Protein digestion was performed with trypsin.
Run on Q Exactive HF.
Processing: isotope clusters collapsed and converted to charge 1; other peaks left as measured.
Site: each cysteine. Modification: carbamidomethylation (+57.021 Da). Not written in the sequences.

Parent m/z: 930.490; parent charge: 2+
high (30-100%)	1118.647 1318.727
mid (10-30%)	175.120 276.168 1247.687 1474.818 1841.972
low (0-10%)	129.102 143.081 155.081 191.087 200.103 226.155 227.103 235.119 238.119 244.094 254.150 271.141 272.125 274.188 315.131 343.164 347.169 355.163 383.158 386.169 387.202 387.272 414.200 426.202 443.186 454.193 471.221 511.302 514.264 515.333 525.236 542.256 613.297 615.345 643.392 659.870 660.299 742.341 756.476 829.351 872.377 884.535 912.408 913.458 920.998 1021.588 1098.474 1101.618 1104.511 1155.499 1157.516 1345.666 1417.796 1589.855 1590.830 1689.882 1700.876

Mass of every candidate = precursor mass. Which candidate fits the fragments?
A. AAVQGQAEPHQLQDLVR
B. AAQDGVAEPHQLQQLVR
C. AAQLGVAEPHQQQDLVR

(B)

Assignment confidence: confident
Fragment ions:
| m/z | ion |
|---|---|
| 175.120 | y1 |
| 274.188 | y2 |
| 387.272 | y3 |
| 515.333 | y4 |
| 643.392 | y5 |
| 756.476 | y6 |
| 884.535 | y7 |
| 1021.588 | y8 |
| 511.302 | y8++ |
| 1118.647 | y9 |
| 1247.687 | y10 |
| 1318.727 | y11 |
| 659.870 | y11++ |
| 1417.796 | y12 |
| 1474.818 | y13 |
| 1589.855 | y14 |
| 143.081 | b2 |
| 271.141 | b3 |
| 386.169 | b4 |
| 443.186 | b5 |
| 542.256 | b6 |
| 613.297 | b7 |
| 742.341 | b8 |
| 1104.511 | b11 |
| 1345.666 | b13 |
| 1101.618 | y9-NH3 |
| 615.345 | y10-H2O++ |
| 1700.876 | y15-NH3 |
| 525.236 | b6-NH3 |
| 514.264 | a6 |
| 200.103 | int(AQ) |
| 227.103 | int(EP) |
| 235.119 | int(PH) |
| 244.094 | int(QD) |
| 272.125 | int(DGV) |
| 315.131 | int(AQD) |
| 343.164 | int(DGVA) |